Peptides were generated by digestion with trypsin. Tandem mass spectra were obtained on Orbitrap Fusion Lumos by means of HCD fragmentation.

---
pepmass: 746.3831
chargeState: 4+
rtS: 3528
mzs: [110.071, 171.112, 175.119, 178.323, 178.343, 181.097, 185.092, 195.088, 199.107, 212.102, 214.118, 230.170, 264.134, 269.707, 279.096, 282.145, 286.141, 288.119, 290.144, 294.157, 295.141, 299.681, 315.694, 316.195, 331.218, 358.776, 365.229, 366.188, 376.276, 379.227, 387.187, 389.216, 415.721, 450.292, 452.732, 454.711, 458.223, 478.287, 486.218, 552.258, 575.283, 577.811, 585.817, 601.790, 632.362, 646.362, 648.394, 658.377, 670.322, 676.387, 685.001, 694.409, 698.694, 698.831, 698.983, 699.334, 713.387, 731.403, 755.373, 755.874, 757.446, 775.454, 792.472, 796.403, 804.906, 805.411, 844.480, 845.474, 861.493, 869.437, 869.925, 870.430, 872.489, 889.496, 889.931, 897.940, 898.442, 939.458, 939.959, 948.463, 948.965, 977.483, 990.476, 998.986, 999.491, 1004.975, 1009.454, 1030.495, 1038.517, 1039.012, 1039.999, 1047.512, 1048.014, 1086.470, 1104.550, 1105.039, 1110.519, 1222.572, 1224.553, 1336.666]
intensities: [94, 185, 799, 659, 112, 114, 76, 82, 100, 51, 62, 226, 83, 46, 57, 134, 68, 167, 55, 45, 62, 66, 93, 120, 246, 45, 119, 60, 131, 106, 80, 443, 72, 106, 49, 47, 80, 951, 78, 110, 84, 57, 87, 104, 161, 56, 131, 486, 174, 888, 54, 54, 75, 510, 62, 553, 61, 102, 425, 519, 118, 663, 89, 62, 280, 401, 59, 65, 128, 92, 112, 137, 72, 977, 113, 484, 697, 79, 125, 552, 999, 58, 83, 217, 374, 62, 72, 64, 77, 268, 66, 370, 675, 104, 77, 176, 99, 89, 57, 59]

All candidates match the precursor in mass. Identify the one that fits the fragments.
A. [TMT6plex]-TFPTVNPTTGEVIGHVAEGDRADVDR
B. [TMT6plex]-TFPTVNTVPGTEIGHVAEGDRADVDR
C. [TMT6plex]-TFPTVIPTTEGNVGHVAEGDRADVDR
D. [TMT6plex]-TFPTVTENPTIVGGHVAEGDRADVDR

Chosen: A ([TMT6plex]-TFPTVNPTTGEVIGHVAEGDRADVDR). Matched b and y ion counts: 20 for A, 18 for B, 15 for C and 14 for D.

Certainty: 99%
Peak assignments: immonium H (110.071); int(IG) (171.112); y1+ (175.119); int(PT-H2O) (181.097); int(GH) (195.088); int(PT) (199.107); int(NP) (212.102); int(VN) (214.118); tag ion (230.170); int(GEV) (286.141); int(TGE) (288.119); y2+ (290.144); int(GHV) (294.157); b1+ (331.218); int(TGEV) (387.187); y3+ (389.216); a2+ (450.292); b2+ (478.287); int(PTTGE) (486.218); y10++ (552.258); y5+ (575.283); y11++ (601.790); a4+ (648.394); b4-H2O+ (658.377); y12++ (670.322); b4+ (676.387); y13++ (698.831); y13++ isotope (699.334); y14++ (755.373); y14++ isotope (755.874); b5-H2O+ (757.446); b5+ (775.454); y15-NH3++ (796.403); y15++ (804.906); y15++ isotope (805.411); y16++ (869.437); b6+ (889.496); y17++ (897.940); y17++ isotope (898.442); y18-H2O++ (939.458); y18-NH3++ (939.959); y18++ (948.463); y18++ isotope (948.965); y19-NH3++ (990.476); y19++ (998.986); y19++ isotope (999.491); y20-H2O++ (1038.517); y20++ (1047.512); y20++ isotope (1048.014); y10-NH3+ (1086.470)